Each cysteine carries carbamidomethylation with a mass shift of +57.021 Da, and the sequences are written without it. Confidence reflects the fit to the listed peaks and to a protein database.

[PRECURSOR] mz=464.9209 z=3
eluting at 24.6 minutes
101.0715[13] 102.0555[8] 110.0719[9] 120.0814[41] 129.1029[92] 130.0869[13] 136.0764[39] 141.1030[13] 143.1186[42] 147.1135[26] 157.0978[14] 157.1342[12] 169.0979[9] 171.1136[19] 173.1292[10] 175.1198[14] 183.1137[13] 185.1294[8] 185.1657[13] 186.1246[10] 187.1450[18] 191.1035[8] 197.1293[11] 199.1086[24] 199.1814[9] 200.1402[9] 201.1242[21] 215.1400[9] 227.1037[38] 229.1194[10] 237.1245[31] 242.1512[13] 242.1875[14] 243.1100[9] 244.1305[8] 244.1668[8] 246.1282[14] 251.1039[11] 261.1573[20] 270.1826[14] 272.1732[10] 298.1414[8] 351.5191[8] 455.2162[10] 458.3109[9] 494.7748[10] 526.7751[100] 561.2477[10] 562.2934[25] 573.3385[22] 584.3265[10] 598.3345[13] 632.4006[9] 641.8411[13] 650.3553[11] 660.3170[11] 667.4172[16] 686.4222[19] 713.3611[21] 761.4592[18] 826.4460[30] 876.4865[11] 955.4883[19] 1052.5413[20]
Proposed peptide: VGIAPEIDTHVNK
How sure: 0.99
Lower-ranked matches: nothing close
Modifications: none
Molecular formula: C61H101N17O20
Monoisotopic mass: 1391.7409 Da
Share of listed intensity explained: 42%
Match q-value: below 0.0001
Stretches of unproven order: V1-G2, T9-V11
What each peak is: [(526.7751, "y9 2+"), (129.1029, "a2"), (826.4460, "y7"), (147.1135, "y1"), (562.2934, "y10 2+"), (713.3611, "y6"), (1052.5413, "y9"), (261.1573, "y2"), (955.4883, "y8"), (242.1875, "a3"), (270.1826, "b3"), (157.0978, "b2"), (242.1512, "internal GIA"), (130.0869, "y1-NH3"), (598.3345, "y5"), (455.2162, "internal PEID"), (110.0719, "imm. H"), (298.1414, "internal APE"), (244.1305, "y2-NH3"), (102.0555, "imm. E")]

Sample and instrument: Conditions of this sample: organism: mouse cecal microbiota; treatment: 100% U-13C glucose labelling; medium: deoxygenated M9 medium with 0.3 g/L sodium thioglycolate; setting: anaerobic incubation. Protease used: trypsin. Fragmentation: HCD; instrument: Orbitrap Fusion Lumos.